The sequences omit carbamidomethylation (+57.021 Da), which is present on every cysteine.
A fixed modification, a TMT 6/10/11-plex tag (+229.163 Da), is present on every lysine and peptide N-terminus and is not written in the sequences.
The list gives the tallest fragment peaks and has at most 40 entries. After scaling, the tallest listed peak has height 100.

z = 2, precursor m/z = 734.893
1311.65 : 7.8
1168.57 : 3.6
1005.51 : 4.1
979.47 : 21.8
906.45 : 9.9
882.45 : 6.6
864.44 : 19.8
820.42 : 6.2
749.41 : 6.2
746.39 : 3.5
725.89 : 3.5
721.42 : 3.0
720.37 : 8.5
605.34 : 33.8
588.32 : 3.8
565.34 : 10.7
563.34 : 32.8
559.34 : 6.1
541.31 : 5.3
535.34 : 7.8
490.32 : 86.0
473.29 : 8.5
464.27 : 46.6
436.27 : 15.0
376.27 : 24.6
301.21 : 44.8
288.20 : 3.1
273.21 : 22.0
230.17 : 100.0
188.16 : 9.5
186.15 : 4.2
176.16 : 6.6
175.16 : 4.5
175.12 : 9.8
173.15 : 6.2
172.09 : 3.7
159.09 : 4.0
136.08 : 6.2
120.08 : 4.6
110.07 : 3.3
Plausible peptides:
1. AYVWDN[+0.9840]NK - 99%
Modifications: deamidation on N6
Monoisotopic mass: 1467.7764 Da
Bonds covered: 7 of 7
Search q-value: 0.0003
From protein: Acetyl-CoA carboxylase 1 (Acaca, Q5SWU9)
Position in protein: 2260-2267
Taxon: Mus musculus
Precursor neutral mass: 1467.771 Da
Fragment annotation: 136.08 -> immonium Y, 159.09 -> immonium W, 230.17 -> intact tag, 273.21 -> a1, 301.21 -> b1, 376.27 -> y1, 436.27 -> a2, 464.27 -> b2, 473.29 -> y2-NH3, 490.32 -> y2, 535.34 -> a3, 563.34 -> b3, 588.32 -> y3-NH3, 605.34 -> y3, 720.37 -> y4, 721.42 -> a4, 725.89 -> precursor-H2O^2+, 749.41 -> b4, 864.44 -> b5, 906.45 -> y5, 979.47 -> b6, 1005.51 -> y6, 1168.57 -> y7

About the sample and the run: Sample source (organism): Mus musculus. Recorded for this sample: material: CD4+ T cell blasts; extract: streptavidin affinity purification; mixed: p110δ-AviTag vs control pull-down, unstimulated vs TCR-stimulated. Proteins were digested with trypsin. MS/MS on Q Exactive Plus, fragmentation by HCD.